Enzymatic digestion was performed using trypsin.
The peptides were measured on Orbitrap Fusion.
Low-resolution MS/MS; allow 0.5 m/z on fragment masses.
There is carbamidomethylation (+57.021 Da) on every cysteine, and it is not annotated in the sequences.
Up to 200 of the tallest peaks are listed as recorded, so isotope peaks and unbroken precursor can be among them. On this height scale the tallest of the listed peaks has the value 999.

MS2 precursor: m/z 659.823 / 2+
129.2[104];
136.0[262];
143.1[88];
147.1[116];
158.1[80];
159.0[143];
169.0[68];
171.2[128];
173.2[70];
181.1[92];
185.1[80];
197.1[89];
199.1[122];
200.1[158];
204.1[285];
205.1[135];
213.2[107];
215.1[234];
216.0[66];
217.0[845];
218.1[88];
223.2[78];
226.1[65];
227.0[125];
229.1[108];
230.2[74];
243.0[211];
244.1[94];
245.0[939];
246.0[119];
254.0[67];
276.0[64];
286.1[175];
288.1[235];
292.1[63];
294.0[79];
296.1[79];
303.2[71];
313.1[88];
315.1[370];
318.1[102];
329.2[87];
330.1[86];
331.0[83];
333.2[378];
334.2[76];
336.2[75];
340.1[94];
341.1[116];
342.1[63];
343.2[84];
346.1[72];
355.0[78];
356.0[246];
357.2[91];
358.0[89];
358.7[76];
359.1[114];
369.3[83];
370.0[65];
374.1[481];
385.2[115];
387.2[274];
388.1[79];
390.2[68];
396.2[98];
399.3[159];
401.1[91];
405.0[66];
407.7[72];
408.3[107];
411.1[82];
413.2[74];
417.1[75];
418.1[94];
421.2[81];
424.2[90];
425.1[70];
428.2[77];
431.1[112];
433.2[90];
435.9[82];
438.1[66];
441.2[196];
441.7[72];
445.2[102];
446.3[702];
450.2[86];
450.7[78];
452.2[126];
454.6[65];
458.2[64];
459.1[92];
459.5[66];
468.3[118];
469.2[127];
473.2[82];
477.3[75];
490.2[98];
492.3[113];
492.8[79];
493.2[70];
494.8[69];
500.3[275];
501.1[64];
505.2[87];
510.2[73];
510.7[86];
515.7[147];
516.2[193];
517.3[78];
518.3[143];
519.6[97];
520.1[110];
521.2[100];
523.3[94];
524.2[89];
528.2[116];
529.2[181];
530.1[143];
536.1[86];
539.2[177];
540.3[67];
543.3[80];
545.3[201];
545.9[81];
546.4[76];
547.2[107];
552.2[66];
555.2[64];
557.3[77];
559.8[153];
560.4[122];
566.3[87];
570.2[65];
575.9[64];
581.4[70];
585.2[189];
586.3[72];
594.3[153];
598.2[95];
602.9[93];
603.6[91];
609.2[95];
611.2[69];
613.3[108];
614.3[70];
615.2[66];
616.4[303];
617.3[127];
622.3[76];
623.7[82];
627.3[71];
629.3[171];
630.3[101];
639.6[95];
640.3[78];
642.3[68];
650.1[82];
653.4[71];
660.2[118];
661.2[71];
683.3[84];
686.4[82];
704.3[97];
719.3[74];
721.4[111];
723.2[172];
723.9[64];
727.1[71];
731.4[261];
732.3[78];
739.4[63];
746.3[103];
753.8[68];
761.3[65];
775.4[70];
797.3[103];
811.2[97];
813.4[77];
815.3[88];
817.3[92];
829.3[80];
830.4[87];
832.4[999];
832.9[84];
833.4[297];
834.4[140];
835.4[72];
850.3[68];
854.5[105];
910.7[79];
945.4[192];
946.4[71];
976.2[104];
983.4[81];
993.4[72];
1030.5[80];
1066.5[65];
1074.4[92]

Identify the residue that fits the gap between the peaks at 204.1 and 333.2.
The match is glutamate (E): gap 129.1, residue mass 129.0.

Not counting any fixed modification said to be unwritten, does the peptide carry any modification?
Modifications to report: none.

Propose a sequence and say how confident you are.
DEEITDAVIEGK (confident)

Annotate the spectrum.
147.1  y1
204.1  y2
333.2  y3
446.3  y4
545.3  y5
616.4  y6
731.4  y7
832.4  y8
945.4  y9
245.0  b2
374.1  b3
315.1  y3-H2O
428.2  y4-H2O
227.0  b2-H2O
356.0  b3-H2O
469.2  b4-H2O
570.2  b5-H2O
217.0  a2
346.1  a3
617.3  y6 13C
732.3  y7 13C
946.4  y9 13C

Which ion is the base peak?
For m/z 832.4, the assignment is y8: the last 8 residues (TDAVIEGK), charge 1+.

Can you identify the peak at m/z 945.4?
The annotation at m/z 945.4 is y9, which stands for the last 9 residues (ITDAVIEGK), charge 1+.

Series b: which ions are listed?
b2 and b3.

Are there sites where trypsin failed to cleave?
No.